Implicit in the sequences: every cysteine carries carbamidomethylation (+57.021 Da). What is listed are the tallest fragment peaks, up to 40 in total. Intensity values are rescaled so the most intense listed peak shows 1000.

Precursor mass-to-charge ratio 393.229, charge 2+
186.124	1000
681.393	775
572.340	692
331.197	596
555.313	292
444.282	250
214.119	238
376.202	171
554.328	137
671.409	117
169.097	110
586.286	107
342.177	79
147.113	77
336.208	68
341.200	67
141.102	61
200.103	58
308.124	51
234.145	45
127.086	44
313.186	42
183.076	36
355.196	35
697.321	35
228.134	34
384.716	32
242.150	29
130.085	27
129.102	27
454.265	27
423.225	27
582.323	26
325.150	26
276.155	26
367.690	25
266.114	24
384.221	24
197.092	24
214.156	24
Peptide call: NVQLPSK [99%]
PTMs: none; Elemental formula: C34H60N10O11; Bond coverage: 6 of 6; Protein match: Pre-mRNA-splicing factor spp42 (spp42, O14187); Residues: 2181-2187; Stretches of unproven order: none
Annotation: 147.113 y1 +K, 234.145 y2 +S, 331.197 y3 +P, 444.282 y4 +L, 572.340 y5 +Q, 671.409 y6 +V, 336.208 y6²⁺, 214.119 b2 +NV, 342.177 b3 +Q, 129.102 y1-H2O, 130.085 y1-NH3, 313.186 y3-H2O, 554.328 y5-H2O, 555.313 y5-NH3, 197.092 b2-NH3, 325.150 b3-NH3, 186.124 a2, 384.221 parent-H2O²⁺, 384.716 parent-NH3²⁺, 214.156 QL-CO internal, 228.134 VQ internal, 242.150 QL internal

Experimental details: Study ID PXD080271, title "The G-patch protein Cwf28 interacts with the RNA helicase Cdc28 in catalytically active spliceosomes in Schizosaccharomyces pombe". Sample: Schizosaccharomyces pombe. Recorded for this sample: strain: h- cwf28-TAP::KanMX4; genotype: Cwf28 C-terminally TAP-tagged; material: tandem affinity purification eluate from cells; treatment: bait: Cwf28-TAP; medium: YE + 5S, 32 °C; extract: tandem affinity purification, tryptic digest. Proteins were subjected to digestion with trypsin. The instrument in this experiment was LTQ Orbitrap Elite; ions were fragmented by HCD.